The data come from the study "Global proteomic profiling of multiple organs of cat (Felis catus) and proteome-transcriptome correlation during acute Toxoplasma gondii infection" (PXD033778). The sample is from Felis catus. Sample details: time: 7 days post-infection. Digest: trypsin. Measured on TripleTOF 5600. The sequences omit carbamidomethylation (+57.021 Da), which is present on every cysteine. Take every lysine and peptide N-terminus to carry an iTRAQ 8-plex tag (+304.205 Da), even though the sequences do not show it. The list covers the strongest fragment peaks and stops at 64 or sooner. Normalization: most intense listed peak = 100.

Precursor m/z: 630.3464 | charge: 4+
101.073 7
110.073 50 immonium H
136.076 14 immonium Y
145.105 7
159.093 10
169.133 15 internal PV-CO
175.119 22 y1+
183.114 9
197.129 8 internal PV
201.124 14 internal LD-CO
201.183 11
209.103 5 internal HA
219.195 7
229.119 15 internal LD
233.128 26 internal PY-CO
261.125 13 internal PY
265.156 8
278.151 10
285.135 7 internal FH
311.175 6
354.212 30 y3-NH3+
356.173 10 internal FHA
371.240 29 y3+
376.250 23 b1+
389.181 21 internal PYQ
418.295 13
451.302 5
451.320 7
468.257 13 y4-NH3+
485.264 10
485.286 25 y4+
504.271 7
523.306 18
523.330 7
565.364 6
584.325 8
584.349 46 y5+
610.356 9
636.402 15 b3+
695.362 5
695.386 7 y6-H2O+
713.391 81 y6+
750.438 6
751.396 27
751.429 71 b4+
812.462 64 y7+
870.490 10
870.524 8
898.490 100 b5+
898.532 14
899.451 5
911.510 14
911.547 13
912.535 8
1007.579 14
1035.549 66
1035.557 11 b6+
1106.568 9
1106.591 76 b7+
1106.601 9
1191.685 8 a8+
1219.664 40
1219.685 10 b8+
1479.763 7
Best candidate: AFLDFHALPYQVVEVNPVR (secure, 99%)
Theoretical neutral mass: 2517.3687 Da
Precursor mass error: -4.8 ppm
Explained intensity: 66%
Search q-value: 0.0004
From protein: Prostaglandin E synthase 2 (PTGES2, A0ABI7YMH3)
Protein's organism: Felis catus
Observed mass: 2517.356 Da
Residues whose order the peaks leave open: F2-L3, P9-V12, P17-V18